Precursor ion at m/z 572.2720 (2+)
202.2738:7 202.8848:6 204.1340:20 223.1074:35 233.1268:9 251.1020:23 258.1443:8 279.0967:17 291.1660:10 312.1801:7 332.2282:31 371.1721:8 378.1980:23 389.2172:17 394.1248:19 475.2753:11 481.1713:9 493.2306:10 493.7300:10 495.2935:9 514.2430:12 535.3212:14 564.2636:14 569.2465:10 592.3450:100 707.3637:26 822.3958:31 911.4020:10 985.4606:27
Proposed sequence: ASYDDPYKK[Carbamidomethyl]
Probability: 40%
Other possibilities: ASYDDPYK[Carbamidomethyl]K [30%]
These differ only in where the modification sits.
Measured neutral mass: 1142.529 Da
Fragment assignments for the leading candidate:
ion	m/z
y1	204.1340
y2	332.2282
y3	495.2935
y4	592.3450
y5	707.3637
y6	822.3958
y7	985.4606
y7²⁺	493.2306
int SY-CO	223.1074
int SY	251.1020
int YD	279.0967
int PYK	389.2172
int YDD	394.1248
y7²⁺ 13C	493.7300

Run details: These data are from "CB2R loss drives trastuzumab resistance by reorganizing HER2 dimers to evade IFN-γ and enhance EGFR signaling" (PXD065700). Material from Homo sapiens was analysed. HEK293T cells stably expressing HER2, HA-tagged CB2R, or both, and wild-type cells, were used in co-immunoprecipitation proteomics to find proteins that interact with each receptor alone or with the HER2-CB2R heterodimer. The work belongs to a study of how CB2R loss drives trastuzumab resistance in HER2+ breast cancer. Recorded for this sample: strain: HEK293T; material: cells; genotype: wild type. Protein cleavage by trypsin. Run on Q Exactive, fragmented with HCD.